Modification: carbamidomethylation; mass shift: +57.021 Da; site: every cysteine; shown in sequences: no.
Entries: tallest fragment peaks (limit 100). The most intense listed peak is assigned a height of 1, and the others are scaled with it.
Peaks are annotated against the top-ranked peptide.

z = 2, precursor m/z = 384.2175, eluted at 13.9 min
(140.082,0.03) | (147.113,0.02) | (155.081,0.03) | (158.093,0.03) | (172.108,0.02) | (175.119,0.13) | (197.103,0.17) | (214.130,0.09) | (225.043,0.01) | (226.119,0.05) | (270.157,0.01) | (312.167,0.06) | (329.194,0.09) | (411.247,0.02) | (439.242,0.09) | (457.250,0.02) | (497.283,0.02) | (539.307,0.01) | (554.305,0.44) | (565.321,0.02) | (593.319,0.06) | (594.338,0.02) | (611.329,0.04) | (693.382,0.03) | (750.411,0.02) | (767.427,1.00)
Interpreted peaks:
m/z 155.081: int(PG)
m/z 158.093: y1-NH3
m/z 175.119: y1
m/z 197.103: b2-NH3
m/z 214.130: b2
m/z 226.119: int(PQ)
m/z 312.167: y3-NH3
m/z 329.194: y3
m/z 411.247: a4
m/z 439.242: b4
m/z 457.250: y4
m/z 554.305: y5
m/z 565.321: a6
m/z 593.319: b6
m/z 693.382: y6-NH3
m/z 767.427: precursor
Putative IDs: {"GRPQPGR": "high, 98%"}
PTMs: none
Bond coverage: 4 of 6
Protein: Transgelin-2 (TAGLN2, P37802)
Organism: Homo sapiens
Observed mass: 766.420 Da

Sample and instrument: This sample is of Homo sapiens origin. Sample details: material: laser-microdissected glomeruli (FFPE kidney biopsy); clinical group: dense deposit disease. For digestion, trypsin was used.